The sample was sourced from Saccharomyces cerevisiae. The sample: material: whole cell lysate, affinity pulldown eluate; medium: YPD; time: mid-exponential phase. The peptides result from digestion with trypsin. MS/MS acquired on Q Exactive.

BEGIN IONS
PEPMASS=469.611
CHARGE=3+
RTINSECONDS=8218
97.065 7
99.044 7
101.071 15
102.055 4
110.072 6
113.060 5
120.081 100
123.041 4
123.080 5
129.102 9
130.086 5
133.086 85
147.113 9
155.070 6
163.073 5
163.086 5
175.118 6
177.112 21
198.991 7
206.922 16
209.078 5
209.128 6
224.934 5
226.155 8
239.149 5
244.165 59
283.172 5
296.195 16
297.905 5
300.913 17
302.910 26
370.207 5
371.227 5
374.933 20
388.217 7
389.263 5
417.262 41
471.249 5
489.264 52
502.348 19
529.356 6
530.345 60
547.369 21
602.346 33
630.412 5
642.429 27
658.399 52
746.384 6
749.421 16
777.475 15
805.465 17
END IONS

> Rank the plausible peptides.
RLFLQFLTGSPK (confidence 99%)

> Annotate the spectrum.
imm. Q (101.071); imm. F (120.081); y1-H2O+ (129.102); y1-NH3+ (130.086); y1+ (147.113); y2-H2O+ (226.155); y2+ (244.165); y4-H2O+ (370.207); y4+ (388.217); a3+ (389.263); b3+ (417.262); y5-H2O+ (471.249); y5+ (489.264); a4+ (502.348); b4+ (530.345); y6+ (602.346); b5+ (658.399); y7+ (749.421); a6+ (777.475); b6+ (805.465)

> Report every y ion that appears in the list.
y1, y2, y4, y5, y6 and y7.

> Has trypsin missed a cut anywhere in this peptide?
Count: 1. Location: after R1.